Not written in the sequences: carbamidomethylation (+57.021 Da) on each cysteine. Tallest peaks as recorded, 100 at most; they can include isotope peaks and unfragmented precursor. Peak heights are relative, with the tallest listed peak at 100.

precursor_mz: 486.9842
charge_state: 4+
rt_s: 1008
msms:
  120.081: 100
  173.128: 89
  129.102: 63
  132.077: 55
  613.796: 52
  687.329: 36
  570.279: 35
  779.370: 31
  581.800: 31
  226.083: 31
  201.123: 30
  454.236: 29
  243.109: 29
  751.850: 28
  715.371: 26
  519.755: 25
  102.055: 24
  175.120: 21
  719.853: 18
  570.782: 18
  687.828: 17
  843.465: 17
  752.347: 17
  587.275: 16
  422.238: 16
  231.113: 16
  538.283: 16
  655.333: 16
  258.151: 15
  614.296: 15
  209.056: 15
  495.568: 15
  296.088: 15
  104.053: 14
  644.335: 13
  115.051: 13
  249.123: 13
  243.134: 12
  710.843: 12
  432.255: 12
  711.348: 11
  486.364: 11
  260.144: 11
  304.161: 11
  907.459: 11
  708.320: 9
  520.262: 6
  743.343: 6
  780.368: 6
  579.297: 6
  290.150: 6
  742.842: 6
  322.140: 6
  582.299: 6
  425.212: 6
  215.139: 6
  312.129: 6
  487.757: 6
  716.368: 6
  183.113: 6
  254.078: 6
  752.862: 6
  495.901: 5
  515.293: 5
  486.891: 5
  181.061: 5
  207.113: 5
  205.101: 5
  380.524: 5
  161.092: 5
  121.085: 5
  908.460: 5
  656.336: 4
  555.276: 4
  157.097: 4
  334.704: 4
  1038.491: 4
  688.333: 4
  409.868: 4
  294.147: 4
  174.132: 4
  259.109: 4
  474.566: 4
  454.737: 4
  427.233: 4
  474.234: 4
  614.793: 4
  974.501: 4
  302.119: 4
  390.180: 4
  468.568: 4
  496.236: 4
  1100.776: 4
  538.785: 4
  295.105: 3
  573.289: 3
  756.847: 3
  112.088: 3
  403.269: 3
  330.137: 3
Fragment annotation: y1 at 175.120, y2 at 304.161, y3 at 432.255, y4 at 579.297, y4++ at 290.150, y6 at 779.370, y7 at 907.459, y7++ at 454.236, y8++ at 519.755, y9++ at 570.279, y9+++ at 380.524, y10++ at 613.796, y11++ at 687.329, y12++ at 751.850, b2 at 243.109, b3 at 330.137, y4-CH4SO at 515.293, y4-CH4SO++ at 258.151, y5-CH4SO at 644.335, y6-CH4SO at 715.371, y7-CH4SO at 843.465, y7-CH4SO++ at 422.238, y8-CH4SO at 974.501, y8-CH4SO++ at 487.757, y9-CH4SO++ at 538.283, y10-CH4SO++ at 581.800, y11-CH4SO++ at 655.333, y12-CH4SO++ at 719.853, y12-H2O++ at 742.842, y12-NH3++ at 743.343, b2-NH3 at 226.083, b3-H2O at 312.129, b4-H2O at 425.212, SL-CO internal at 173.128, SL-H2O internal at 183.113, SL internal at 201.123, LE-CO internal at 215.139, LE internal at 243.134, MK internal at 260.144, immonium E at 102.055, immonium M at 104.053, immonium R-NH3 at 112.088, immonium F at 120.081, immonium F 13C at 121.085, SL-CO internal 13C at 174.132, y7++ 13C at 454.737, y8++ 13C at 520.262, y9-CH4SO++ 13C at 538.785, y9++ 13C at 570.782, y10-CH4SO++ 13C at 582.299, y10++ 13C at 614.296, y10++ 13C2 at 614.793, y11++ 13C at 687.828, y11++ 13C2 at 688.333, y12++ 13C at 752.347, y6 13C at 780.368, y7 13C at 908.460
Top hit: NQSLEFSTMKAEM[Oxidation]KER (0.99)
Elemental formula: C80H133N23O29S2; Calculated monoisotopic mass: 1943.9081 Da; Matched intensity: 71%; Bond coverage: 13 of 15; Taxon: Homo sapiens; Precursor neutral mass: 1943.908 Da

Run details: Taxonomy: Homo sapiens. Sample conditions: material: ejaculated spermatozoa. The sample was digested using trypsin. Fragmentation | HCD.